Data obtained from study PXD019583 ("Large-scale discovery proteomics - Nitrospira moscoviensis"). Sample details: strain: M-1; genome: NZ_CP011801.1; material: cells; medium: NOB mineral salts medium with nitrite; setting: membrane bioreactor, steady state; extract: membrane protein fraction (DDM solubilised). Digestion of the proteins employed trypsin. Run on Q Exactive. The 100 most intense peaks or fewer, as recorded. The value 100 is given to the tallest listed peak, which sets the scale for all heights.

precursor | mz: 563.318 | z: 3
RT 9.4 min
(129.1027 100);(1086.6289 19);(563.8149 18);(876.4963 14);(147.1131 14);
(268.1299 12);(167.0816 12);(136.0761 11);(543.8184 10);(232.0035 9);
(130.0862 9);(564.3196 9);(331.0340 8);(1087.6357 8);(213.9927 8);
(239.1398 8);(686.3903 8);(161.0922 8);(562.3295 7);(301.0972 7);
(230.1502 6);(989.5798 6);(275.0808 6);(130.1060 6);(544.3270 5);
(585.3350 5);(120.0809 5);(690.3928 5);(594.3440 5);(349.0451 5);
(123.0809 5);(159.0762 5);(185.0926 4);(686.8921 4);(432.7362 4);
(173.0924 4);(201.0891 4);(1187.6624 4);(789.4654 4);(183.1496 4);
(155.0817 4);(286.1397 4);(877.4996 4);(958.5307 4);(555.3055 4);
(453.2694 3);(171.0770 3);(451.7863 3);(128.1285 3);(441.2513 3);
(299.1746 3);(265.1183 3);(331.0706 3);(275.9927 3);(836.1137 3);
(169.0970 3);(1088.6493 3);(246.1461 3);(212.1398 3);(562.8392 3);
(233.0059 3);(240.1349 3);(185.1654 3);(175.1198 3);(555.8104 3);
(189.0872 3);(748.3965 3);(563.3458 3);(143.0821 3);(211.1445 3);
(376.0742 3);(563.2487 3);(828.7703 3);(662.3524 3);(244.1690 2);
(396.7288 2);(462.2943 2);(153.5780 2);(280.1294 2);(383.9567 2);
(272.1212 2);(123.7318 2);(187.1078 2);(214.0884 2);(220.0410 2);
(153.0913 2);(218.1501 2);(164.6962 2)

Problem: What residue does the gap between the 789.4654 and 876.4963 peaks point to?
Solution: Subtraction gives 87.0309, which matches the residue mass of serine (S) (87.0320).

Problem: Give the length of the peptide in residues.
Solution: Residue count: 16.

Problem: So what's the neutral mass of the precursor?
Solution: 1686.932 Da = 3 × (m/z − 1.00728).

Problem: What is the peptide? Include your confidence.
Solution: STKPSTPLSVTRTNAK (99%)

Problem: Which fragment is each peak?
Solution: 147.11 y1, 218.15 y2, 690.39 y6, 789.47 y7, 876.50 y8, 989.58 y9, 1086.63 y10, 543.82 y10^2, 1187.66 y11, 594.34 y11^2, 686.39 y13^2, 189.09 b2, 129.10 y1-H2O, 130.09 y1-NH3, 585.34 y11-H2O^2, 171.08 b2-H2O, 299.17 b3-H2O, 161.09 a2, 268.13 int PST-H2O, 286.14 int PST, 130.11 y1-H2O M+1, 686.89 y13^2 M+1, 877.50 y8 M+1, 1087.64 y10 M+1

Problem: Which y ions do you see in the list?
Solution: y1, y2, y6, y7, y8, y9, y10, y11 and y13.

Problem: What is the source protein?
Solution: Putative RNA polymerase-binding protein DksA (NITMOv2_0208, A0A0K2G7Q6), residues 14 to 29.

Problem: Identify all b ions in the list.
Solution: b2.

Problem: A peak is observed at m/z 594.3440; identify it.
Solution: m/z: 594.3440 | Ion: y11^2 | Description: the last 11 residues (TPLSVTRTNAK), charge 2+